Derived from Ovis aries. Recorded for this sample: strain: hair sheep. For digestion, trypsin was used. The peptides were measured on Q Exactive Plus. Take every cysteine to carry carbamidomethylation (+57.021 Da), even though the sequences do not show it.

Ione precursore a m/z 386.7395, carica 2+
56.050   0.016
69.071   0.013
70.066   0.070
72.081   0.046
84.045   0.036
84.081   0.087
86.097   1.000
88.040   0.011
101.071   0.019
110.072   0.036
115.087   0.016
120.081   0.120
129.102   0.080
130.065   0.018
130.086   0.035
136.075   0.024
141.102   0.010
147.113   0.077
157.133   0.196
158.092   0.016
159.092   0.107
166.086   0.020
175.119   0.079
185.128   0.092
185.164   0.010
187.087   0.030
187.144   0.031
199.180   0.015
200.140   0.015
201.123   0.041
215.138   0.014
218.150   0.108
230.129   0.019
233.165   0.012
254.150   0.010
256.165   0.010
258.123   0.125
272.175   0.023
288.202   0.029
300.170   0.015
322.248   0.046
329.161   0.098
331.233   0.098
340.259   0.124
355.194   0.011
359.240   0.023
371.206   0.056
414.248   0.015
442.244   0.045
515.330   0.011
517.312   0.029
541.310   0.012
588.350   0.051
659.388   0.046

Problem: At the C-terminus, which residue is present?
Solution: K, that is, lysine.

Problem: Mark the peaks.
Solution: 84.08: imm K-NH3; 86.10: imm L/I; 129.10: y1-H2O+; 130.09: y1-NH3+; 147.11: y1+; 157.13: a2+; 159.09: imm W; 185.13: b2+; 200.14: y2-H2O+; 201.12: y2-NH3+; 218.15: y2+; 230.13: int AW-CO; 256.17: b3+; 258.12: int AW; 272.18: int WL-CO; 300.17: int WL; 329.16: int AAW; 331.23: y3+; 371.21: int AWL; 414.25: a4+; 442.24: b4+; 517.31: y4+; 588.35: y5+; 659.39: y6+

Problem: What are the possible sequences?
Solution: {"LAAWLAK": "99%"}

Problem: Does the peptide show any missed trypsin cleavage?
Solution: No.

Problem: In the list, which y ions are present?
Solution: y1, y2, y3, y4, y5 and y6.

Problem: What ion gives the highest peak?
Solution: It is imm L/I at m/z 86.097: the immonium ion of leucine or isoleucine.